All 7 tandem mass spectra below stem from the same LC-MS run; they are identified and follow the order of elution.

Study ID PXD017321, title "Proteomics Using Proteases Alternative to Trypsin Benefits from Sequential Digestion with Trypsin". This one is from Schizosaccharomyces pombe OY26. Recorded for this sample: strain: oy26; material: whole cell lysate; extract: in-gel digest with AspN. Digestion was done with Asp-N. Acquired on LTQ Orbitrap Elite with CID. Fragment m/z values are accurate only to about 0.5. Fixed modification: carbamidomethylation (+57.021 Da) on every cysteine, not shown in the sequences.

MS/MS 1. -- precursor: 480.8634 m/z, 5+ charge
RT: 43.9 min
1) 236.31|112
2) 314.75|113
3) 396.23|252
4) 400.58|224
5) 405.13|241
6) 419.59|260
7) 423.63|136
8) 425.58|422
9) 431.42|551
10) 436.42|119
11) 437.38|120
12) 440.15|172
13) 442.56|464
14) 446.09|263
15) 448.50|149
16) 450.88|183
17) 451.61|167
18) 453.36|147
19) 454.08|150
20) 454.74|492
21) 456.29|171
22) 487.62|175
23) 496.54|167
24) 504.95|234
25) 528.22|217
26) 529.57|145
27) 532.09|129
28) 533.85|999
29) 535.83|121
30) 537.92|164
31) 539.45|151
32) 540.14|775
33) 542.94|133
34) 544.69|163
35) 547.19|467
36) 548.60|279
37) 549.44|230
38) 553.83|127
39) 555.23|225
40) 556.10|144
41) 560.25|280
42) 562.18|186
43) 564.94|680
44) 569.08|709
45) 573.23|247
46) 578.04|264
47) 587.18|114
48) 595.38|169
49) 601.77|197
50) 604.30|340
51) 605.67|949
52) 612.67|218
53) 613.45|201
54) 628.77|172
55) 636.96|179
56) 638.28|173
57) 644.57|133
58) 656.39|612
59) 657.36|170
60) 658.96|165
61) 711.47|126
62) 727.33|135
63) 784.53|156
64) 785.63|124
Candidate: DTVRALKPVEYHTMCKPVKK
Est. probability: 0.90
Assignments:
1) 236.31|112 none
2) 314.75|113 none
3) 396.23|252 none
4) 400.58|224 none
5) 405.13|241 none
6) 419.59|260 none
7) 423.63|136 none
8) 425.58|422 none
9) 431.42|551 y10^3
10) 436.42|119 none
11) 437.38|120 none
12) 440.15|172 none
13) 442.56|464 none
14) 446.09|263 none
15) 448.50|149 none
16) 450.88|183 none
17) 451.61|167 none
18) 453.36|147 none
19) 454.08|150 none
20) 454.74|492 none
21) 456.29|171 none
22) 487.62|175 none
23) 496.54|167 none
24) 504.95|234 none
25) 528.22|217 none
26) 529.57|145 none
27) 532.09|129 none
28) 533.85|999 none
29) 535.83|121 none
30) 537.92|164 none
31) 539.45|151 none
32) 540.14|775 none
33) 542.94|133 none
34) 544.69|163 none
35) 547.19|467 none
36) 548.60|279 none
37) 549.44|230 none
38) 553.83|127 none
39) 555.23|225 b10^2
40) 556.10|144 none
41) 560.25|280 none
42) 562.18|186 none
43) 564.94|680 y9^2
44) 569.08|709 none
45) 573.23|247 none
46) 578.04|264 none
47) 587.18|114 none
48) 595.38|169 none
49) 601.77|197 none
50) 604.30|340 none
51) 605.67|949 none
52) 612.67|218 none
53) 613.45|201 none
54) 628.77|172 none
55) 636.96|179 b11^2
56) 638.28|173 none
57) 644.57|133 none
58) 656.39|612 b6
59) 657.36|170 b6+i
60) 658.96|165 none
61) 711.47|126 none
62) 727.33|135 none
63) 784.53|156 b7
64) 785.63|124 none

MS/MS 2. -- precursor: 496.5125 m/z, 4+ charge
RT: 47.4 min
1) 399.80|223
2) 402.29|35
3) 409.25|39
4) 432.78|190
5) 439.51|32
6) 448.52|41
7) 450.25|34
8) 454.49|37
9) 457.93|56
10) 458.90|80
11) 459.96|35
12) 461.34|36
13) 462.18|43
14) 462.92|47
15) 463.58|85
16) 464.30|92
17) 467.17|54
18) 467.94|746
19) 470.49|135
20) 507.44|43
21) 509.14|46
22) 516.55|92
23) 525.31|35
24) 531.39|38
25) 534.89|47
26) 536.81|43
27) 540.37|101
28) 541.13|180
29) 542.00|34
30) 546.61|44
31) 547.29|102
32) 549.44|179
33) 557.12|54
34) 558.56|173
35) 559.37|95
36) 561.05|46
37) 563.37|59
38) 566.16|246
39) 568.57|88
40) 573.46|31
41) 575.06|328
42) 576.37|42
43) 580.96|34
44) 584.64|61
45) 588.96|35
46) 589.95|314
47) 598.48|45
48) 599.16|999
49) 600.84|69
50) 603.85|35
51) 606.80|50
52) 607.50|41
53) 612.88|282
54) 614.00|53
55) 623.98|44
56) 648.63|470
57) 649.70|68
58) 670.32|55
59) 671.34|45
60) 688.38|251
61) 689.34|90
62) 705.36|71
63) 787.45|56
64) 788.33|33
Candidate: DTKTEIVVEKKSTDKDF
Est. probability: 0.99
Assignments:
1) 399.80|223 y10^3
2) 402.29|35 none
3) 409.25|39 y3
4) 432.78|190 y11^3
5) 439.51|32 none
6) 448.52|41 none
7) 450.25|34 none
8) 454.49|37 none
9) 457.93|56 none
10) 458.90|80 none
11) 459.96|35 none
12) 461.34|36 none
13) 462.18|43 none
14) 462.92|47 none
15) 463.58|85 none
16) 464.30|92 none
17) 467.17|54 none
18) 467.94|746 none
19) 470.49|135 y12^3
20) 507.44|43 none
21) 509.14|46 none
22) 516.55|92 none
23) 525.31|35 none
24) 531.39|38 none
25) 534.89|47 none
26) 536.81|43 none
27) 540.37|101 none
28) 541.13|180 none
29) 542.00|34 none
30) 546.61|44 none
31) 547.29|102 y14^3 or a5
32) 549.44|179 y9^2
33) 557.12|54 none
34) 558.56|173 none
35) 559.37|95 none
36) 561.05|46 none
37) 563.37|59 none
38) 566.16|246 none
39) 568.57|88 b15^3
40) 573.46|31 none
41) 575.06|328 b5
42) 576.37|42 none
43) 580.96|34 none
44) 584.64|61 none
45) 588.96|35 none
46) 589.95|314 y15^3 or y10-18^2
47) 598.48|45 none
48) 599.16|999 y10^2
49) 600.84|69 none
50) 603.85|35 none
51) 606.80|50 none
52) 607.50|41 none
53) 612.88|282 none
54) 614.00|53 none
55) 623.98|44 none
56) 648.63|470 y11^2
57) 649.70|68 none
58) 670.32|55 none
59) 671.34|45 none
60) 688.38|251 b6
61) 689.34|90 b6+i
62) 705.36|71 none
63) 787.45|56 b7
64) 788.33|33 b7+i

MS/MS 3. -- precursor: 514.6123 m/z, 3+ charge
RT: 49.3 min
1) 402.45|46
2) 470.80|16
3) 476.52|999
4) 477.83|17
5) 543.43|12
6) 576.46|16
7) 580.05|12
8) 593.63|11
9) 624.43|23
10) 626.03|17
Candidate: DPRQIEVKQRLC
Est. probability: 0.90
Assignments:
1) 402.45|46 y6^2
2) 470.80|16 none
3) 476.52|999 y11^3
4) 477.83|17 none
5) 543.43|12 none
6) 576.46|16 none
7) 580.05|12 none
8) 593.63|11 none
9) 624.43|23 none
10) 626.03|17 none

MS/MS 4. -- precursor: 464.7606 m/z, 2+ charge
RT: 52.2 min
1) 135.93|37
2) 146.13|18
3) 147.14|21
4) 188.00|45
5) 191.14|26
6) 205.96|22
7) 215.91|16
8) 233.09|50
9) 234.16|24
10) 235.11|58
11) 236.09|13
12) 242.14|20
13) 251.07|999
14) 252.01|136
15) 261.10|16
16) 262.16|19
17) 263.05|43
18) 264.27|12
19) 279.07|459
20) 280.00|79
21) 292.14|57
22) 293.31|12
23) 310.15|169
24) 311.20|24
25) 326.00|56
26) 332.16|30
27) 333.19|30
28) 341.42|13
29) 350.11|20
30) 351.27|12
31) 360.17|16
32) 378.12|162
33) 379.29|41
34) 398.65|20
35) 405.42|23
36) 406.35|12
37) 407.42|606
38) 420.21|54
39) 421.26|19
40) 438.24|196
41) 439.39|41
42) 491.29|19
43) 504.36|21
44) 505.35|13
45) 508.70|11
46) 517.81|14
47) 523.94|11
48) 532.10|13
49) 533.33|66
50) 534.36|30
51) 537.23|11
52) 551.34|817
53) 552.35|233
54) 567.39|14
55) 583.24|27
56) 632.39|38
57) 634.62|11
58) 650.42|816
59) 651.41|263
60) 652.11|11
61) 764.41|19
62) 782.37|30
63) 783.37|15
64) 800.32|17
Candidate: DYVLKYK
Est. probability: 0.99
Assignments:
1) 135.93|37 immonium Y
2) 146.13|18 none
3) 147.14|21 y1
4) 188.00|45 none
5) 191.14|26 none
6) 205.96|22 none
7) 215.91|16 none
8) 233.09|50 none
9) 234.16|24 none
10) 235.11|58 none
11) 236.09|13 none
12) 242.14|20 none
13) 251.07|999 a2
14) 252.01|136 none
15) 261.10|16 none
16) 262.16|19 none
17) 263.05|43 none
18) 264.27|12 none
19) 279.07|459 b2
20) 280.00|79 none
21) 292.14|57 y2-18
22) 293.31|12 none
23) 310.15|169 y2
24) 311.20|24 none
25) 326.00|56 none
26) 332.16|30 none
27) 333.19|30 none
28) 341.42|13 none
29) 350.11|20 a3
30) 351.27|12 none
31) 360.17|16 none
32) 378.12|162 b3
33) 379.29|41 b3+i
34) 398.65|20 none
35) 405.42|23 none
36) 406.35|12 none
37) 407.42|606 y6^2
38) 420.21|54 y3-18
39) 421.26|19 none
40) 438.24|196 y3
41) 439.39|41 y3+i
42) 491.29|19 none
43) 504.36|21 none
44) 505.35|13 none
45) 508.70|11 none
46) 517.81|14 none
47) 523.94|11 none
48) 532.10|13 none
49) 533.33|66 y4-18
50) 534.36|30 none
51) 537.23|11 none
52) 551.34|817 y4
53) 552.35|233 y4+i
54) 567.39|14 none
55) 583.24|27 none
56) 632.39|38 y5-18
57) 634.62|11 none
58) 650.42|816 y5
59) 651.41|263 y5+i
60) 652.11|11 none
61) 764.41|19 none
62) 782.37|30 b6
63) 783.37|15 b6+i
64) 800.32|17 none

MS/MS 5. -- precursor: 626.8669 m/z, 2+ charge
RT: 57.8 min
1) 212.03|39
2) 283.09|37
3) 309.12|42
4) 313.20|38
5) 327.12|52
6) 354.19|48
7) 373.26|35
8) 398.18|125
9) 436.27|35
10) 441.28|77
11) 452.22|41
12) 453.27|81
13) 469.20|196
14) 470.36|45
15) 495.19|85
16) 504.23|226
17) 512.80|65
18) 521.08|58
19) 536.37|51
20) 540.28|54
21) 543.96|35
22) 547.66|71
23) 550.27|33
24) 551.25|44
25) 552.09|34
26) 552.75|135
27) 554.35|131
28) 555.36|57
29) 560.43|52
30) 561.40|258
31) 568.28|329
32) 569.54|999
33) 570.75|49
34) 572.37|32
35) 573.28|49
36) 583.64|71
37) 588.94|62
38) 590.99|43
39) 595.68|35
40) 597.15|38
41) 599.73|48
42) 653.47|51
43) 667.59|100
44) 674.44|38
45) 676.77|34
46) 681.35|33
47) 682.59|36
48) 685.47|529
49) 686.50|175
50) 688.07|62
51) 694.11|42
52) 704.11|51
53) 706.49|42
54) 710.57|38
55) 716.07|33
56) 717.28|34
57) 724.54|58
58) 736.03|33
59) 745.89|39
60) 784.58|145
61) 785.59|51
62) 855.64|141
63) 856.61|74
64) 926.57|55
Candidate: DPNAAVPSKKLL
Est. probability: 0.99
Assignments:
1) 212.03|39 none
2) 283.09|37 none
3) 309.12|42 b3-18
4) 313.20|38 none
5) 327.12|52 b3
6) 354.19|48 none
7) 373.26|35 y3
8) 398.18|125 b4
9) 436.27|35 none
10) 441.28|77 none
11) 452.22|41 b5-17
12) 453.27|81 none
13) 469.20|196 b5
14) 470.36|45 b5+i
15) 495.19|85 none
16) 504.23|226 none
17) 512.80|65 none
18) 521.08|58 none
19) 536.37|51 none
20) 540.28|54 a6
21) 543.96|35 none
22) 547.66|71 none
23) 550.27|33 b6-18
24) 551.25|44 b6-17
25) 552.09|34 none
26) 552.75|135 none
27) 554.35|131 none
28) 555.36|57 none
29) 560.43|52 none
30) 561.40|258 b11^2
31) 568.28|329 b6
32) 569.54|999 y11^2
33) 570.75|49 none
34) 572.37|32 none
35) 573.28|49 none
36) 583.64|71 none
37) 588.94|62 none
38) 590.99|43 none
39) 595.68|35 none
40) 597.15|38 none
41) 599.73|48 none
42) 653.47|51 none
43) 667.59|100 none
44) 674.44|38 none
45) 676.77|34 none
46) 681.35|33 none
47) 682.59|36 none
48) 685.47|529 y6
49) 686.50|175 y6+i
50) 688.07|62 none
51) 694.11|42 none
52) 704.11|51 none
53) 706.49|42 none
54) 710.57|38 none
55) 716.07|33 none
56) 717.28|34 none
57) 724.54|58 none
58) 736.03|33 none
59) 745.89|39 none
60) 784.58|145 y7
61) 785.59|51 y7+i
62) 855.64|141 y8
63) 856.61|74 y8+i
64) 926.57|55 y9

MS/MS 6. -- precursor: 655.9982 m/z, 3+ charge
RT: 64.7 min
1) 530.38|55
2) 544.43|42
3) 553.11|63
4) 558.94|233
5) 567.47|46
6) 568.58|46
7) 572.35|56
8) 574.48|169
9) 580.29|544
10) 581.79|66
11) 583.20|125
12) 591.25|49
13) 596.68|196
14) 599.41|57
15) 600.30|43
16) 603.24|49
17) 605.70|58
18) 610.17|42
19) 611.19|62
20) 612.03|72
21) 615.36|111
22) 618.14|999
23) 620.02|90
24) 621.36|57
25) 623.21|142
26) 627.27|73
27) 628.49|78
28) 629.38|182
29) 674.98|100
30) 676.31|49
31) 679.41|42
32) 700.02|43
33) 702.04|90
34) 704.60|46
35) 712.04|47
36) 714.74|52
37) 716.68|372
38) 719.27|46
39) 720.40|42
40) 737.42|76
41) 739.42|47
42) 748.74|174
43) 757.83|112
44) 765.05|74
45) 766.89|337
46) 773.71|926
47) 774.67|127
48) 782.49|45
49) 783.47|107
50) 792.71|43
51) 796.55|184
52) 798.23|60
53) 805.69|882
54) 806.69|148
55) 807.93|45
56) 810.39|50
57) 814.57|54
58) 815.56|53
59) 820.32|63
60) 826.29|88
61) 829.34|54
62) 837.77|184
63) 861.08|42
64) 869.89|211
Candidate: DLKNM[Oxidation]IAAAREAREQYA
Est. probability: 0.90
Assignments:
1) 530.38|55 none
2) 544.43|42 none
3) 553.11|63 none
4) 558.94|233 none
5) 567.47|46 none
6) 568.58|46 none
7) 572.35|56 none
8) 574.48|169 none
9) 580.29|544 y15^3
10) 581.79|66 none
11) 583.20|125 y10^2
12) 591.25|49 none
13) 596.68|196 none
14) 599.41|57 none
15) 600.30|43 none
16) 603.24|49 none
17) 605.70|58 none
18) 610.17|42 none
19) 611.19|62 none
20) 612.03|72 none
21) 615.36|111 b11^2
22) 618.14|999 none
23) 620.02|90 none
24) 621.36|57 none
25) 623.21|142 none
26) 627.27|73 none
27) 628.49|78 none
28) 629.38|182 none
29) 674.98|100 y12^2
30) 676.31|49 none
31) 679.41|42 none
32) 700.02|43 none
33) 702.04|90 none
34) 704.60|46 none
35) 712.04|47 none
36) 714.74|52 none
37) 716.68|372 none
38) 719.27|46 none
39) 720.40|42 none
40) 737.42|76 y6
41) 739.42|47 none
42) 748.74|174 y13^2
43) 757.83|112 none
44) 765.05|74 none
45) 766.89|337 none
46) 773.71|926 none
47) 774.67|127 none
48) 782.49|45 none
49) 783.47|107 none
50) 792.71|43 none
51) 796.55|184 none
52) 798.23|60 none
53) 805.69|882 y14^2
54) 806.69|148 none
55) 807.93|45 none
56) 810.39|50 none
57) 814.57|54 none
58) 815.56|53 none
59) 820.32|63 none
60) 826.29|88 none
61) 829.34|54 none
62) 837.77|184 none
63) 861.08|42 none
64) 869.89|211 y15^2

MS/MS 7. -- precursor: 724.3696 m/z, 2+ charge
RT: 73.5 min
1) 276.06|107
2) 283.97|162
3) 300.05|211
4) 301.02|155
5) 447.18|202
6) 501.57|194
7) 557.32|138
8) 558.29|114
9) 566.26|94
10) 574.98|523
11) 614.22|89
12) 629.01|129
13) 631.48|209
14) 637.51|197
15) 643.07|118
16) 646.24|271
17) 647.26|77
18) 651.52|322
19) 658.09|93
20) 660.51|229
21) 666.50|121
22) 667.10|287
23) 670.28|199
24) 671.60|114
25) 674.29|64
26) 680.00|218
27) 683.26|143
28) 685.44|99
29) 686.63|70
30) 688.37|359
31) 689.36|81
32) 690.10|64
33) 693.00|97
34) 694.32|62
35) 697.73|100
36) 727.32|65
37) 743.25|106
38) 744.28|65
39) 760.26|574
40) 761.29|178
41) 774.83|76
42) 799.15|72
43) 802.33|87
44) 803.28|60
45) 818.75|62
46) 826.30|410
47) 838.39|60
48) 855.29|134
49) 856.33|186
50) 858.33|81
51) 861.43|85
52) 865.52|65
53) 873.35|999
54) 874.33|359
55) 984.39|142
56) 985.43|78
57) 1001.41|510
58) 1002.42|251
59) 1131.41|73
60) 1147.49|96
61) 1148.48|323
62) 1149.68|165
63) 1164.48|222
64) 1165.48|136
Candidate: DAIFKLNAQYHQ
Est. probability: 0.99
Assignments:
1) 276.06|107 none
2) 283.97|162 y2
3) 300.05|211 b3
4) 301.02|155 none
5) 447.18|202 y3 or b4
6) 501.57|194 none
7) 557.32|138 none
8) 558.29|114 none
9) 566.26|94 none
10) 574.98|523 y9^2 or y4
11) 614.22|89 none
12) 629.01|129 none
13) 631.48|209 y10^2
14) 637.51|197 none
15) 643.07|118 none
16) 646.24|271 y5
17) 647.26|77 y5+i
18) 651.52|322 b11^2
19) 658.09|93 none
20) 660.51|229 none
21) 666.50|121 none
22) 667.10|287 none
23) 670.28|199 b6-18
24) 671.60|114 none
25) 674.29|64 none
26) 680.00|218 none
27) 683.26|143 none
28) 685.44|99 none
29) 686.63|70 none
30) 688.37|359 b6
31) 689.36|81 b6+i
32) 690.10|64 none
33) 693.00|97 none
34) 694.32|62 none
35) 697.73|100 none
36) 727.32|65 none
37) 743.25|106 y6-17
38) 744.28|65 y6-17+i
39) 760.26|574 y6
40) 761.29|178 y6+i
41) 774.83|76 none
42) 799.15|72 none
43) 802.33|87 b7
44) 803.28|60 none
45) 818.75|62 none
46) 826.30|410 none
47) 838.39|60 none
48) 855.29|134 b8-18 or y7-18
49) 856.33|186 b8-17 or y7-17
50) 858.33|81 none
51) 861.43|85 none
52) 865.52|65 none
53) 873.35|999 y7
54) 874.33|359 y7+i
55) 984.39|142 b9-17 or y8-17
56) 985.43|78 none
57) 1001.41|510 y8
58) 1002.42|251 y8+i
59) 1131.41|73 y9-17
60) 1147.49|96 b10-17
61) 1148.48|323 y9
62) 1149.68|165 y9+i
63) 1164.48|222 b10
64) 1165.48|136 b10+i